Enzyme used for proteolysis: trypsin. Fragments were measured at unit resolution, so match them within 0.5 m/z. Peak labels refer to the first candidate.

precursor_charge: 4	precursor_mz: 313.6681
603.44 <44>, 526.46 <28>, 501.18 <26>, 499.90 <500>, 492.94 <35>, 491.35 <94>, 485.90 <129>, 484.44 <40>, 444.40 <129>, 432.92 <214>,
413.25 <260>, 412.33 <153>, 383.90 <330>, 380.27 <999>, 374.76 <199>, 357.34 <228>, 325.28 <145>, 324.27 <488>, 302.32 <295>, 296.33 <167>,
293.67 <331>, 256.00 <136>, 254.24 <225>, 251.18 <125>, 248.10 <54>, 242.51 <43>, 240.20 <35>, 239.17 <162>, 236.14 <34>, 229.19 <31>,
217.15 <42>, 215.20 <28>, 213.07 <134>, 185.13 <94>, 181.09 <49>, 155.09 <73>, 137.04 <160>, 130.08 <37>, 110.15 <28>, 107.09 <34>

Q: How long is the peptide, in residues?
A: A total of 9 residues.

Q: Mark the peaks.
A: y1 = 155.09; y2 = 254.24; y4 = 603.44; y4^2 = 302.32; y6^2 = 444.40; y7^2 = 501.18; y8^3 = 380.27; b2 = 251.18; b7^2 = 499.90; y2-18 = 236.14; imm(H) = 110.15

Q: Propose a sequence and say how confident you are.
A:
1. LHNFHWYVK(+8.01) (99%)